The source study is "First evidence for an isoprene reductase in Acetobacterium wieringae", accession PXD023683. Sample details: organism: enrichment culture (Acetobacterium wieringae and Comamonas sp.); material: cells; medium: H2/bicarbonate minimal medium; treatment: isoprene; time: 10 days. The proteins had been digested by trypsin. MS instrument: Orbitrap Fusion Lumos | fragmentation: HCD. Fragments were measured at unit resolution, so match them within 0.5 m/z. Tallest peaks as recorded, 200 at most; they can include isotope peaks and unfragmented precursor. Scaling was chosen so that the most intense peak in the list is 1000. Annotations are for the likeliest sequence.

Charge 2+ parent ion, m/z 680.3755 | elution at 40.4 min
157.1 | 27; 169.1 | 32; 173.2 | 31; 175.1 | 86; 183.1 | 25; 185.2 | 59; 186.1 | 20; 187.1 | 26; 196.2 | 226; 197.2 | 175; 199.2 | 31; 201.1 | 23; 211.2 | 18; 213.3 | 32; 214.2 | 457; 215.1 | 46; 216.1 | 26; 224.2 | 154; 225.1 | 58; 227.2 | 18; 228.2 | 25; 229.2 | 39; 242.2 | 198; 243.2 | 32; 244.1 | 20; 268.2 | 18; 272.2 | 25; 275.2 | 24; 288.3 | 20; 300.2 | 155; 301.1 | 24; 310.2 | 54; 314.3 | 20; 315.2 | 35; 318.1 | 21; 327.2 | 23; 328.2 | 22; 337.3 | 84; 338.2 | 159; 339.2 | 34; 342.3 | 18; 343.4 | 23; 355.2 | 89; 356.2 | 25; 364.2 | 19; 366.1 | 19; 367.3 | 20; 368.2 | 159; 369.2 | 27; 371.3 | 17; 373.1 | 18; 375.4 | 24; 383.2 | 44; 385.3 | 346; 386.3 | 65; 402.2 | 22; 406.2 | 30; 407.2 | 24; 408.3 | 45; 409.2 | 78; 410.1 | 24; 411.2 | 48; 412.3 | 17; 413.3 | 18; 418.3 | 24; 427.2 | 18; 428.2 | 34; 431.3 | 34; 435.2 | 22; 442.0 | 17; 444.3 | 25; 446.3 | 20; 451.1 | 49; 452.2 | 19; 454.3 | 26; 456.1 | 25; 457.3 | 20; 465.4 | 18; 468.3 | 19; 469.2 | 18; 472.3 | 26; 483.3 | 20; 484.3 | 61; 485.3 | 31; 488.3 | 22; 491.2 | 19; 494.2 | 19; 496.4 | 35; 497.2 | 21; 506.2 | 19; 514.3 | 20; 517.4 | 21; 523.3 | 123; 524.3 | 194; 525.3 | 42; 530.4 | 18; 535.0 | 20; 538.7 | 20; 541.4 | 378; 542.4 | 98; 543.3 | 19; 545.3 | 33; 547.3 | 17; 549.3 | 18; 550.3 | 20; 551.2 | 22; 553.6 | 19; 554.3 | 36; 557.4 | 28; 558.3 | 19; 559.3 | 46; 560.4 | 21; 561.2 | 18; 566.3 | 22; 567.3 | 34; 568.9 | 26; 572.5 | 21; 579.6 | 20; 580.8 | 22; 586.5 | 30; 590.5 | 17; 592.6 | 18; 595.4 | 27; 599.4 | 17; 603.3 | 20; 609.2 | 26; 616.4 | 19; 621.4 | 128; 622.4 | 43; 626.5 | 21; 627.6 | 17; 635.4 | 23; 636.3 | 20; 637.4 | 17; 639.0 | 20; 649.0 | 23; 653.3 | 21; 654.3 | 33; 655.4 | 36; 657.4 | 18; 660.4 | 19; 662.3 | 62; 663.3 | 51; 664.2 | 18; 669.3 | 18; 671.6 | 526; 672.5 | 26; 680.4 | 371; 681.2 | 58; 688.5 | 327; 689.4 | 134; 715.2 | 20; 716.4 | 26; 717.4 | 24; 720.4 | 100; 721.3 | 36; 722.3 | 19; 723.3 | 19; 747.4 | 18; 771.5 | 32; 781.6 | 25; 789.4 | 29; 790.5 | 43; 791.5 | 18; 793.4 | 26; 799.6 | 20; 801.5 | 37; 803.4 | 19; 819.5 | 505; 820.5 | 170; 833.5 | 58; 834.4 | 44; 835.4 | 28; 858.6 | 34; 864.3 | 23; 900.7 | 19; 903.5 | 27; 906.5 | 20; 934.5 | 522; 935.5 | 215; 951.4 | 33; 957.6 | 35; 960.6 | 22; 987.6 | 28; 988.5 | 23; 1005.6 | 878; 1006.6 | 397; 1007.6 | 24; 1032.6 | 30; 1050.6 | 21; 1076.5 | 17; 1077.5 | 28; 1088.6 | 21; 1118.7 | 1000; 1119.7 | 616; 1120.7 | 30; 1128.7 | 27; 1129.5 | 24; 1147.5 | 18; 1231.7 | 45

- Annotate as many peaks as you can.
  y1 (175.1); a2 (214.2); b2-H2O (224.2); b2 (242.2); y2 (288.3); b3-H2O (337.3); b3-NH3 (338.2); b3 (355.2); b3 iso1 (356.2); y3-H2O (367.3); y3-NH3 (368.2); y3-NH3 iso1 (369.2); y3 (385.3); y3 iso1 (386.3); b4-H2O (408.3); b4-NH3 (409.2); b4-NH3 iso1 (410.1); y4 (484.3); b5-H2O or y5-H2O (523.3); b5-NH3 (524.3); b5-NH3 iso1 (525.3); y5 or b5 (541.4); b6-NH3 (655.4); p-H2O^2+ (671.6); y6 (688.5); y6 iso1 (689.4); y7 (819.5); y7 iso1 (820.5); y8 (934.5); y8 iso1 (935.5); b9-H2O (957.6); y9 (1005.6); y9 iso1 (1006.6); y10 (1118.7); y10 iso1 (1119.7); y11 (1231.7)

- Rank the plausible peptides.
  QIIADMFGVPIR (99%)

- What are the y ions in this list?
  y1, y2, y3, y4, y6, y7, y8, y9, y10 and y11.

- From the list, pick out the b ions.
  b2 and b3.